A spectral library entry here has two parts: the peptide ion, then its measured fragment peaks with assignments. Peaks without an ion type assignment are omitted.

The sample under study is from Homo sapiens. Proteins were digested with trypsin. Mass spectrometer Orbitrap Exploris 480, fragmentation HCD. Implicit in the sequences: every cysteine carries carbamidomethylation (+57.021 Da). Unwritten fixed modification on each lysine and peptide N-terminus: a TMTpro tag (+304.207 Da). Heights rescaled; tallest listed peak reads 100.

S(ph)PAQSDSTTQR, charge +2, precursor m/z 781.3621
[175.119,13] (y(1))
[286.151,4] (y(2)-NH3)
[305.215,5] (intact tag)
[542.326,4] (b(3)-H3PO4)
[574.295,4] (y(5)-H2O)
[592.305,60] (y(5))
[670.383,5] (b(4)-H3PO4)
[707.331,5] (y(6))
[732.374,100] (precursor-H3PO4++)
[794.363,12] (y(7))
[872.444,11] (b(6)-H3PO4)
[922.422,10] (y(8))
[993.462,7] (y(9))
[1072.502,7] (y(10)-H2O)
[1073.492,5] (y(10)-NH3)
[1090.513,74] (y(10))
Conf.: 0.99

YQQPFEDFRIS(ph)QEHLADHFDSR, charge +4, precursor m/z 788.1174
[110.071,80] (immonium H)
[120.081,6] (immonium F)
[136.076,8] (immonium Y)
[175.119,9] (y(1))
[245.126,5] (y(2)-NH3)
[262.151,100] (y(2))
[400.162,6] (int DHF)
[440.283,7] (a(1))
[468.278,46] (b(1))
[524.247,11] (y(4))
[596.337,47] (b(2))
[661.306,66] (y(5))
[696.401,7] (a(3))
[724.395,43] (b(3))
[763.622,6] (precursor-H3PO4++++)
[763.873,10] (precursor-H3PO4++++ iso1)
[776.333,19] (y(6))
[847.369,45] (y(7))
[913.464,7] (b(12)-H3PO4++)
[920.448,19] (y(15)-H3PO4++)
[960.454,24] (y(8))
[977.983,32] (b(13)-H3PO4++)
[1042.483,6] (y(17)-H3PO4++)
[1046.514,6] (b(14)-H3PO4++)
[1097.517,7] (y(9))
[1116.019,7] (y(18)-H3PO4++)
[1164.544,28] (y(19)-H3PO4++)
[1212.587,12] (b(7))
Conf.: 0.99

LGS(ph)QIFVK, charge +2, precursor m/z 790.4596
[120.081,8] (immonium F)
[305.214,25] (intact tag)
[390.303,13] (a(1))
[418.298,35] (b(1))
[451.320,60] (y(1))
[475.319,11] (b(2))
[544.341,20] (b(3)-H3PO4)
[550.388,21] (y(2))
[672.398,21] (b(4)-H3PO4)
[697.456,41] (y(3))
[741.470,100] (precursor-H3PO4++)
[785.484,25] (b(5)-H3PO4)
[810.537,12] (y(4))
[932.551,26] (b(6)-H3PO4)
[1031.619,20] (b(7)-H3PO4)
[1064.641,17] (y(7)-H3PO4)
Conf.: 0.99